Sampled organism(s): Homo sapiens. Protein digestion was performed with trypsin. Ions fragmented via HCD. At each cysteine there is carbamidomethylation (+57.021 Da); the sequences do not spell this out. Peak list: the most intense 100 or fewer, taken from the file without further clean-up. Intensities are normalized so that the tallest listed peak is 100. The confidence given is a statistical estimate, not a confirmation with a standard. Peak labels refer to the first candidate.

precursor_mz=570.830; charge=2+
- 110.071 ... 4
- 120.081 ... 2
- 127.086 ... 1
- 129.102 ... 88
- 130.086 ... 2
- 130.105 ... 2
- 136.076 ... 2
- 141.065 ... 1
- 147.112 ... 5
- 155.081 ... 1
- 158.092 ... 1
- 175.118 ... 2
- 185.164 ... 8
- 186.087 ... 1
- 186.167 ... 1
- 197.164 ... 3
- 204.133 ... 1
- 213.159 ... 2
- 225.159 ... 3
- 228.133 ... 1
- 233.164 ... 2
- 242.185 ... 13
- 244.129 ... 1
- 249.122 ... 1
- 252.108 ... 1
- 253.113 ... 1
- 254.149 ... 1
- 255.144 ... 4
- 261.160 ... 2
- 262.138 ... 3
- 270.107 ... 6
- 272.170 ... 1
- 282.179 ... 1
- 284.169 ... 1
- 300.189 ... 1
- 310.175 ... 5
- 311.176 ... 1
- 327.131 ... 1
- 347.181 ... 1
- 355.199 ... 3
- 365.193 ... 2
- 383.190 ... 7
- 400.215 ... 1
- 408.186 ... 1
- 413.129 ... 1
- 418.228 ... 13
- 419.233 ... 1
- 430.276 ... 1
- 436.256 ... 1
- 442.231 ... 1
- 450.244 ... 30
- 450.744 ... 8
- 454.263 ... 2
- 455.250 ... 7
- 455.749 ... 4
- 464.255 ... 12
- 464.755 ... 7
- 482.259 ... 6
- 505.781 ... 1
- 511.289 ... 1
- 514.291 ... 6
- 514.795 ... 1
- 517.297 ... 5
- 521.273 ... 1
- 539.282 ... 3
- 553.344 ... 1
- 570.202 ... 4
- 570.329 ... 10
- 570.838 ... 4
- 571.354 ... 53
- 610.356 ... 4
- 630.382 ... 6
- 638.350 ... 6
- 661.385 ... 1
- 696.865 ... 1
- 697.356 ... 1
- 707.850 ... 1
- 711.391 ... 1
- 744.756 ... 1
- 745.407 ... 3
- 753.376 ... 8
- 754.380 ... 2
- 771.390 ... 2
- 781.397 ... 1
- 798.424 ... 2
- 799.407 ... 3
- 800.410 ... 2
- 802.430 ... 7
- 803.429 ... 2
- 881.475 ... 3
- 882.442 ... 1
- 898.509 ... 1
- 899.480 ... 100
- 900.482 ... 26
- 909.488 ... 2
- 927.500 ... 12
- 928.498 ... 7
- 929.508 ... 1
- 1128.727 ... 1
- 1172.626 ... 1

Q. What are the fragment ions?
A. 147.112 y1, 262.138 y2, 418.228 y4, 517.297 y5, 630.382 y6, 745.407 y7, 802.430 y8, 899.480 y9, 450.244 y9++, 514.291 y10++, 242.185 b2, 511.289 b5, 129.102 y1-H2O, 130.086 y1-NH3, 244.129 y2-H2O, 400.215 y4-H2O, 881.475 y9-H2O, 505.781 y10-NH3++, 225.159 b2-NH3, 127.086 internal PG-CO, 155.081 internal PG, 185.164 internal LV-CO, 213.159 internal LV, 270.107 internal PGD, 383.190 internal PGDL, 482.259 internal PGDLV, 539.282 internal PGDLVG, 130.105 y1-H2O 13C, 186.167 internal LV-CO 13C, 419.233 y4 13C, 450.744 y9++ 13C, 514.795 y10++ 13C, 803.429 y8 13C, 900.482 y9 13C

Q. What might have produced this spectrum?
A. {"LKPGDLVGVN(+0.98)K": 0.90}